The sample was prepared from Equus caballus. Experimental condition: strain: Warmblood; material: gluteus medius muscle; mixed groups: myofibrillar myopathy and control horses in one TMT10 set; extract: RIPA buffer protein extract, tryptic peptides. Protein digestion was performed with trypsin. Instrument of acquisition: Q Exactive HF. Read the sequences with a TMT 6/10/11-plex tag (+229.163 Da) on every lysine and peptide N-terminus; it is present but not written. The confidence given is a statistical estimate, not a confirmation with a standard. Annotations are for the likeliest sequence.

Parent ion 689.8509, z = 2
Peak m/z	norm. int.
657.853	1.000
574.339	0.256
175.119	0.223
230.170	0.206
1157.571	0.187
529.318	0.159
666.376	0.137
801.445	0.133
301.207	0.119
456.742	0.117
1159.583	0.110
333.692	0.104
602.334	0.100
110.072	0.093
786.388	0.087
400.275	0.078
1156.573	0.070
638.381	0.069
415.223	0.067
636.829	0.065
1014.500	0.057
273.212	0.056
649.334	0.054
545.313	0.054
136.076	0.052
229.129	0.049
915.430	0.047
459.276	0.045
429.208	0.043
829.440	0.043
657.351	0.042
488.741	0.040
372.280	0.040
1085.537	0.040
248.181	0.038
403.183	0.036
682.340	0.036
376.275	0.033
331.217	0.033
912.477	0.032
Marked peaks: prec-CH4SO^2+ (657.853); y(1) (175.119); whole tag (230.170); b(3) (529.318); b(4) (666.376); a(5) (801.445); b(1) (301.207); b(4)^2+ (333.692); imm. H (110.072); y(6)-CH4SO (786.388); b(2) (400.275); a(4) (638.381); b(5)^2+ (415.223); y(8)-CH4SO (1014.500); a(1) (273.212); y(5)-CH4SO (649.334); imm. Y (136.076); y(7)-CH4SO (915.430); b(5) (829.440); b(6)^2+ (488.741); a(2) (372.280); b(6)-CH4SO (912.477)
Call: AVEHYM(+15.99)VER (almost certain)
PTMs: oxidation on M6
Molecular formula: C57[13C]4H96N15[15N]O18S
Precursor mass error: -3.0 ppm
Share of listed intensity explained: 68%
Bonds covered: 7 of 8
Measured neutral mass: 1377.687 Da
Stretches of unproven order: V7-E8